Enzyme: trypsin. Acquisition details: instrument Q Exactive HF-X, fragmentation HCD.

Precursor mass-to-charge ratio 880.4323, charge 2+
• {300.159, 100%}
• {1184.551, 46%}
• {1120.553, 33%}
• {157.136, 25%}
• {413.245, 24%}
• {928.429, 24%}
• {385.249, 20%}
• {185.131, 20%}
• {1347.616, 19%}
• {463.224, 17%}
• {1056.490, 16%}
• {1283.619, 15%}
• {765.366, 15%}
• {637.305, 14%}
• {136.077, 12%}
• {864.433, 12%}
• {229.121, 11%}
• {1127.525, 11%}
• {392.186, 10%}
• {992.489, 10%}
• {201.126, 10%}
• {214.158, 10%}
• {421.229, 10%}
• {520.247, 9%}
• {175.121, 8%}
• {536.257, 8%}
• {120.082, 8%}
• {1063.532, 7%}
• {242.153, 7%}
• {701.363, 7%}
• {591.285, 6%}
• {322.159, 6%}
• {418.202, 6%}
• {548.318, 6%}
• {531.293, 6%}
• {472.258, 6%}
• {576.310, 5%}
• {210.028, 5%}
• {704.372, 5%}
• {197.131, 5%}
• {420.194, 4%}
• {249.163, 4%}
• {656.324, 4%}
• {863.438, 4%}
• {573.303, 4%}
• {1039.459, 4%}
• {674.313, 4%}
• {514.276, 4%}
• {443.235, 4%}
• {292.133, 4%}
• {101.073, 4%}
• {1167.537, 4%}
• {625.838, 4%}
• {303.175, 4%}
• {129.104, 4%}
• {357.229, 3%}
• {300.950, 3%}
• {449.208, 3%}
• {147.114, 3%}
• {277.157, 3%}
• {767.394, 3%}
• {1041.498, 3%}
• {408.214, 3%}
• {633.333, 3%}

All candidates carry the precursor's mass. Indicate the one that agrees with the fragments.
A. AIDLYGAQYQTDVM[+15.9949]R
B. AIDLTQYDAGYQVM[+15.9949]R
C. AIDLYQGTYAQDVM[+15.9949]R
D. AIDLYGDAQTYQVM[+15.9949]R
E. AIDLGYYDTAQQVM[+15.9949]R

Final answer: A, AIDLYGAQYQTDVM[+15.9949]R. b and y ions with a match: 18 for A, 8 for B, 13 for C, 12 for D and 10 for E.

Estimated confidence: 0.99
Marked peaks: immonium Q 101.07, immonium Y 136.08, a2 157.14, y1 175.12, b2 185.13, int ID-CO 201.13, int ID 229.12, int LY-CO 249.16, int LY 277.16, int QY 292.13, b3 300.16, y2 322.16, y3-CH4SO 357.23, a4 385.25, int DLY 392.19, b4 413.25, int QYQ 420.19, y3 421.23, int DLYG 449.21, y4-CH4SO 472.26, y4 536.26, a5 548.32, y5-CH4SO 573.30, b5 576.31, b6 633.33, y5 637.31, y11^2 674.31, y6-CH4SO 701.36, b7 704.37, y6 765.37, y7-CH4SO 864.43, y7 928.43, y8-CH4SO 992.49, y8-NH3 1039.46, y8 1056.49, y9-CH4SO 1063.53, y10-CH4SO 1120.55, y9 1127.53, y10 1184.55, y11-CH4SO 1283.62, y11 1347.62